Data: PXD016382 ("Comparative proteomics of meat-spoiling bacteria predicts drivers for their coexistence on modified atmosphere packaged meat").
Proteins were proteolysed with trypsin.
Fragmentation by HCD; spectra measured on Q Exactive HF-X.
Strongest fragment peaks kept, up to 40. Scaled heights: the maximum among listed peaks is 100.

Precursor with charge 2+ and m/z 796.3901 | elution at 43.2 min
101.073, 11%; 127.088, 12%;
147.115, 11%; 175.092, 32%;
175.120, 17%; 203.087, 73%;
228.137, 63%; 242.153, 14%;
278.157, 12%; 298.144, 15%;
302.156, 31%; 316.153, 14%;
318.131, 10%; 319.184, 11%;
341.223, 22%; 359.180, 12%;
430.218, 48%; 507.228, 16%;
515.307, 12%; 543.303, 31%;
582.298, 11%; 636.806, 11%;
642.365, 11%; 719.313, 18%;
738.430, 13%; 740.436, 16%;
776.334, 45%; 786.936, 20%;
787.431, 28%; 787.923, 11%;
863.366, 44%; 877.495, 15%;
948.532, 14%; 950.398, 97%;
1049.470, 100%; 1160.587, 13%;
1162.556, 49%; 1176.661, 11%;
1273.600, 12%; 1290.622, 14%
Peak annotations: 1049.470 = y10 | 950.398 = y9 | 203.087 = b2 | 228.137 = internal-VQ | 1162.556 = y11 | 430.218 = b4 | 776.334 = y7 | 863.366 = y8 | 175.092 = a2 | 302.156 = b3 | 543.303 = b5 | 341.223 = internal-VQI | 719.313 = y6 | 507.228 = y4 | 242.153 = internal-QI | 1290.622 = y12 | 1273.600 = y12-NH3 | 359.180 = internal-MVQ | 278.157 = y2 | 515.307 = a5 | 101.073 = immonium Q | 636.806 = y12-H2O^2 | 147.115 = y1
Best match: AMVQIVSSGPDNDMK
Estimated probability: 0.99
Other contenders: nothing close
Modifications: none | Chemical formula: C65H110N18O24S2 | Calculated monoisotopic mass: 1590.7382 Da | Error: +17.2 ppm | Explained intensity: 76% | Bond coverage: 11 of 14 | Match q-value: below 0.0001 | Measured neutral mass: 1590.766 Da | Stretches of unproven order: A1-M2, P10-D11, N12-D13